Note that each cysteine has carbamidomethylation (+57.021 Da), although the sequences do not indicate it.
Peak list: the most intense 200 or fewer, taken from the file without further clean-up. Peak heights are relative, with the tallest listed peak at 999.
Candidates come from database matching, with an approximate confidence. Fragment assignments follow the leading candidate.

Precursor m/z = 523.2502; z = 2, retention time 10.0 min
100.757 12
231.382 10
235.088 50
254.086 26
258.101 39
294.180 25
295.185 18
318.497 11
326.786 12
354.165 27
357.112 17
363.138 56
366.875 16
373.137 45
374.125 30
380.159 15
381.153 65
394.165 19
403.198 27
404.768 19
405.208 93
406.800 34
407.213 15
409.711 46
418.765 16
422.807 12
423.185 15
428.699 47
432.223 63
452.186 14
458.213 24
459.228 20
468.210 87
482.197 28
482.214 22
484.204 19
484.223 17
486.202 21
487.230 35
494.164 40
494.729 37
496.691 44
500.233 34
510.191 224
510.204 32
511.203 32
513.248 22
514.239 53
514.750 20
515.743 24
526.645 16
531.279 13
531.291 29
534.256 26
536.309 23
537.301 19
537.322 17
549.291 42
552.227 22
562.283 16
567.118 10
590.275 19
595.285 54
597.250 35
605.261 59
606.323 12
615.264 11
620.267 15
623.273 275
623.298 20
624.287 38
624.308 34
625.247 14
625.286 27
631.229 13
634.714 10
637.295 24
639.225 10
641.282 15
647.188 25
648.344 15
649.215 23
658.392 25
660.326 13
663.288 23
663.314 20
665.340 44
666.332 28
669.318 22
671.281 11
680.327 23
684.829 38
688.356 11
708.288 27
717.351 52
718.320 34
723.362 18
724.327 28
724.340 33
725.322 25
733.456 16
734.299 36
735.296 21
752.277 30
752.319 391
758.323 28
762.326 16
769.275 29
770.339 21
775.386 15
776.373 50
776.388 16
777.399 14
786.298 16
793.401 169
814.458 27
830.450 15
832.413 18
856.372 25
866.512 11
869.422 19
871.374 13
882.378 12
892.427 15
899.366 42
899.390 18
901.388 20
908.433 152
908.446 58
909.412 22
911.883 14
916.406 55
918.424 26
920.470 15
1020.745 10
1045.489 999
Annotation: 294.180 -> y2 +FK; 536.309 -> y4 +LE; 665.340 -> y5 +E; 793.401 -> y6 +Q; 908.433 -> y7 +D; 381.153 -> b3 +HDQ; 510.191 -> b4 +E; 623.273 -> b5 +L; 752.319 -> b6 +E; 899.390 -> b7 +F; 405.208 -> y3-H2O; 775.386 -> y6-H2O; 776.388 -> y6-NH3; 363.138 -> b3-H2O; 605.261 -> b5-H2O; 734.299 -> b6-H2O; 482.197 -> a4; 595.285 -> a5; 724.327 -> a6; 514.239 -> parent-H2O^2; 1045.489 -> parent; 373.137 -> internal-DQE; 500.233 -> internal-QELE; 735.296 -> b6-H2O M+1
Potential peptides:
* HDQELEFK 99%
Mods: none
Calculated monoisotopic mass: 1044.4876 Da
Backbone bonds with an ion: 7 of 7
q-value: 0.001
Protein match: DUF1476 domain-containing protein (B7Z12_18795, A0A258CTV6)
Position in protein: 17-24
Protein's organism: Caulobacter vibrioides
Precursor neutral mass: 1044.486 Da
Residues whose order the peaks leave open: none

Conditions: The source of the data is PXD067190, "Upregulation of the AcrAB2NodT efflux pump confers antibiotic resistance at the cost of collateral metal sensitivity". Sampled organism(s): Caulobacter vibrioides. Sample conditions: material: whole cells (total protein fraction). The digest was prepared with trypsin. Which instrument? timsTOF Pro.